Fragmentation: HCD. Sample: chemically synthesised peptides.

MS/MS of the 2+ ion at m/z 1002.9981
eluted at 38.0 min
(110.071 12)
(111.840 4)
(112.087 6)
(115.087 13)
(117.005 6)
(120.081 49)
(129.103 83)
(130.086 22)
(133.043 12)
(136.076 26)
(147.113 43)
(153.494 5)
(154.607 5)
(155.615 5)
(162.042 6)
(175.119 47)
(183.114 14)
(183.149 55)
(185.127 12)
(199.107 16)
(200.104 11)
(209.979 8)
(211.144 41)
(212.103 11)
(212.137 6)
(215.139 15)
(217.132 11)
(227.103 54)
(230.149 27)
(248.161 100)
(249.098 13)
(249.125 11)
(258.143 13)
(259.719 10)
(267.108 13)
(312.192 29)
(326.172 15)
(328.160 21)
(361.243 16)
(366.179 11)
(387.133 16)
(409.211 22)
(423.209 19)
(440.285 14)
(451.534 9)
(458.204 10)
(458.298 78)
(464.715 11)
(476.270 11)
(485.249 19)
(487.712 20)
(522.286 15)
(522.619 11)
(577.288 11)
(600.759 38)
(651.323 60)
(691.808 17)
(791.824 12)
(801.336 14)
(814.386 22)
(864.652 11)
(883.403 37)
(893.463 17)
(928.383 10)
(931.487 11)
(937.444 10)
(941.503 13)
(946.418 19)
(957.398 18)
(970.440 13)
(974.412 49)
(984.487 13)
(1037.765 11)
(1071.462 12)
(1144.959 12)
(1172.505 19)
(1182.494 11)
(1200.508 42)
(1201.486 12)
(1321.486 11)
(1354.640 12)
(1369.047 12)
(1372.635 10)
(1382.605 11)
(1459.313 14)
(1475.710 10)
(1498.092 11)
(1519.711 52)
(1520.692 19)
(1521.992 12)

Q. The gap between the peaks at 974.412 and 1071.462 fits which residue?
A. The peaks are 97.050 apart, matching proline (P) with residue mass 97.053.

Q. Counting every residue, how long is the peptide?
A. 16 amino acid residues.

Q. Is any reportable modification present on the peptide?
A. Yes, report carbamidomethylation on C7.

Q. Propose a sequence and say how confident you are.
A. EHRLDYC(cam)PEVTFPLTK - 99%

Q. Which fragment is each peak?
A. immonium H (110.071), immonium R-NH3 (112.087), immonium F (120.081), y1-H2O (129.103), y1-NH3 (130.086), immonium C(cam) (133.043), immonium Y (136.076), y1 (147.113), y2-H2O (230.149), y2 (248.161), b2-H2O (249.098), b2 (267.108), internal-PLT (312.192), internal-PEV (326.172), y3 (361.243), internal-C(cam)PE (387.133), b3 (423.209), y4-H2O (440.285), y4 (458.298), b9 2+ (600.759), b5 (651.323), b11-H2O 2+ (691.808), b6 (814.386), a7 (946.418), b7-NH3 (957.398), b7 (974.412), b8 (1071.462), b9-H2O (1182.494), b9 (1200.508), b11-H2O (1382.605)

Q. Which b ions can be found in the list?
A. b2, b3, b5, b6, b7, b8 and b9.

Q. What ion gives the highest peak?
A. The peak at m/z 248.161 is y2: the last 2 residues (TK), charge 1+.